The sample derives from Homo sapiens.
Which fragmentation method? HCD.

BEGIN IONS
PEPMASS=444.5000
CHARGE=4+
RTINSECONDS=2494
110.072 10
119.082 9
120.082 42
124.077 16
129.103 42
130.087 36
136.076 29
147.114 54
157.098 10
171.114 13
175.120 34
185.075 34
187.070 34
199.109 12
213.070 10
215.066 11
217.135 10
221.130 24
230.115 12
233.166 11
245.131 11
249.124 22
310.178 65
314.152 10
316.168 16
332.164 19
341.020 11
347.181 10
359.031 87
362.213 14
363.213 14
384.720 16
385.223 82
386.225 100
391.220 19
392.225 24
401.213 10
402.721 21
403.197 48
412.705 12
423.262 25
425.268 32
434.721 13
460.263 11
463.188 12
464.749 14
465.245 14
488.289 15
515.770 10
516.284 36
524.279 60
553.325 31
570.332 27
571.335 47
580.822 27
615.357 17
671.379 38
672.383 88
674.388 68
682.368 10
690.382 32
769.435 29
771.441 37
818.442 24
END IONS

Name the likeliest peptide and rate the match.
SPFAIVITQQHQIHR [very high, 99%]

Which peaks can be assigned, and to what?
175.120	y1 +R
425.268	y3 +IH
553.325	y4 +Q
690.382	y5 +H
818.442	y6 +Q
316.168	y7(3+) +Q
524.279	y8(2+) +T
580.822	y9(2+) +I
332.164	b3 +SPF
403.197	b4 +A
516.284	b5 +I
615.357	b6 +V
401.213	y6-17(2+)
465.245	y7-17(2+)
515.770	y8-17(2+)
314.152	b3-18
157.098	a2
488.289	a5
110.072	H immonium
120.082	F immonium